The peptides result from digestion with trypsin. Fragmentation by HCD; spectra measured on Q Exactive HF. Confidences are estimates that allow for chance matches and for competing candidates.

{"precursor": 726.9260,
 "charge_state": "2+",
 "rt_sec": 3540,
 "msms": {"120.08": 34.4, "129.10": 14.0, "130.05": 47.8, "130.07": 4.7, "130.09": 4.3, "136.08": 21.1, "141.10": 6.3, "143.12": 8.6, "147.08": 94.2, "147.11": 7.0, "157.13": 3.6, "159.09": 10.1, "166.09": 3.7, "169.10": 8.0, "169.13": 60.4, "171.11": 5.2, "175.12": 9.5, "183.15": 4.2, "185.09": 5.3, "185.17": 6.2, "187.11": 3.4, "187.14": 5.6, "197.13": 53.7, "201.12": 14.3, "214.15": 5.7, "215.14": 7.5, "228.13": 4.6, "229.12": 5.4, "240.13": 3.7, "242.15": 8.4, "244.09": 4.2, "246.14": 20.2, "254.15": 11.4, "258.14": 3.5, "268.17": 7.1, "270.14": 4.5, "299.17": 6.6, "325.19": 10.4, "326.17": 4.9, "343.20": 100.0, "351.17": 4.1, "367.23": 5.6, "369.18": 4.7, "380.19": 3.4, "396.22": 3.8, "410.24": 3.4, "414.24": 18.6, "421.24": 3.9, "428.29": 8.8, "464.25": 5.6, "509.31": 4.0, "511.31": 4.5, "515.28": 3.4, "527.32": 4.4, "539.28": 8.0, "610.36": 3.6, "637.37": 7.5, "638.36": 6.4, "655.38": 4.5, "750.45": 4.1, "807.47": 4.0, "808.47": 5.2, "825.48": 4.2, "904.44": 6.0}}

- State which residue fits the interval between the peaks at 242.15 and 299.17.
  The difference is 57.02, which corresponds to glycine (G), residue mass 57.02.

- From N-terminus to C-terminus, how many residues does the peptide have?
  Length: 15 residues.

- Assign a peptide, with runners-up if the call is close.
  QLGSLGVLGITAPVQ
Confidence in the match: 99%

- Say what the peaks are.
  343.20 -> y3 | 147.08 -> y1 | 169.13 -> internal-PV-CO | 197.13 -> internal-PV | 130.05 -> y1-NH3 | 246.14 -> y2 | 414.24 -> y4 | 201.12 -> internal-SL | 325.19 -> y3-H2O | 143.12 -> internal-LG-CO | 242.15 -> b2 | 539.28 -> b6-NH3 | 169.10 -> internal-AP | 637.37 -> b7-H2O | 215.14 -> internal-IT | 268.17 -> internal-APV | 299.17 -> b3 | 638.36 -> b7-NH3 | 141.10 -> internal-AP-CO | 214.15 -> a2 | 187.14 -> internal-IT-CO | 229.12 -> y2-NH3 | 171.11 -> internal-LG | 326.17 -> y3-NH3 | 369.18 -> b4-NH3 | 228.13 -> y2-H2O | 270.14 -> internal-TAP | 655.38 -> b7 | 825.48 -> b9 | 750.45 -> b8-H2O | 807.47 -> b9-H2O | 396.22 -> y4-H2O | 240.13 -> internal-LGS-H2O | 610.36 -> y6-H2O | 258.14 -> internal-LGS | 515.28 -> y5

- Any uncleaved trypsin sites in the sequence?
  No.